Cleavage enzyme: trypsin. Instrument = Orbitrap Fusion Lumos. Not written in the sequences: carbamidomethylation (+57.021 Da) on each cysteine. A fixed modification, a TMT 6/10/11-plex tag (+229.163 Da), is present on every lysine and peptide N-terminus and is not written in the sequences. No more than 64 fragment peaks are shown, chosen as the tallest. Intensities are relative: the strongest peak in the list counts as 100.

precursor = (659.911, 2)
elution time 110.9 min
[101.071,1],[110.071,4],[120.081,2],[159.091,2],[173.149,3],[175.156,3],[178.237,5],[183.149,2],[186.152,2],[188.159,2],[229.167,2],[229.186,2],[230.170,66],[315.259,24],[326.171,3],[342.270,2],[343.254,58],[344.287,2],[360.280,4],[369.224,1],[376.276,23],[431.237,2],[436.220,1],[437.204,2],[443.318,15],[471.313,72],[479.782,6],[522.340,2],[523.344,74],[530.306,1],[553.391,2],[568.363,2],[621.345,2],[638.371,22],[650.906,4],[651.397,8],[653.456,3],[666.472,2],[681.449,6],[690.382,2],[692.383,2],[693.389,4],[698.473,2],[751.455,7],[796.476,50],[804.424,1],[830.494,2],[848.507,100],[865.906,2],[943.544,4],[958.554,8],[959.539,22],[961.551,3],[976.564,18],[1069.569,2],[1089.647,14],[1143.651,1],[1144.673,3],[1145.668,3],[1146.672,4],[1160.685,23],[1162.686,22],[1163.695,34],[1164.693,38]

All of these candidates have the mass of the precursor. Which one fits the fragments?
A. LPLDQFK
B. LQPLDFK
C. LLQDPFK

The answer is B.

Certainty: secure
Annotation: immonium Q = 101.071 | immonium F = 120.081 | intact tag = 230.170 | a1 = 315.259 | internal PLD = 326.171 | b1 = 343.254 | y1 = 376.276 | a2 = 443.318 | b2 = 471.313 | y6-H2O^2 = 479.782 | y2 = 523.344 | b3 = 568.363 | y3-NH3 = 621.345 | y3 = 638.371 | parent-H2O^2 = 650.906 | parent-NH3^2 = 651.397 | a4 = 653.456 | b4 = 681.449 | y4 = 751.455 | b5 = 796.476 | y5-H2O = 830.494 | y5 = 848.507 | b6 = 943.544 | y6-H2O = 958.554 | y6-NH3 = 959.539 | y6 = 976.564